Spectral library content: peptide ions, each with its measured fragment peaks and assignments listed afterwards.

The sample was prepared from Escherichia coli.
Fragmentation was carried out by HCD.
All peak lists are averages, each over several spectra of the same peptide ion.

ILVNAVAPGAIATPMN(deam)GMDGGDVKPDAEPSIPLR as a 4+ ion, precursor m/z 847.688
120.081=13
129.102=25
136.076=10
155.082=10 int PG
175.119=17 y1
199.181=32 a2
201.105=10
209.104=36
227.175=33 b2
311.208=9
339.164=11
356.171=100
385.256=15 y3
441.262=10 y12+++
469.256=44
552.292=45
570.304=39
612.371=10
665.378=68
681.431=13 b7
682.426=46 y6
683.391=39
733.011=11 y21+++
775.910=9 y15++
791.374=24
838.405=10
882.507=20 y8
897.439=11
906.544=31 b10
927.450=22 y18++
984.971=30 y19++
1020.515=65
1021.502=23 y31+++
1050.488=11 y20++
1094.585=68 y10
1099.020=36 y21++
1134.579=11
1149.546=10 y22++
1222.673=12 y11
1321.744=12 y12
Certainty: near certain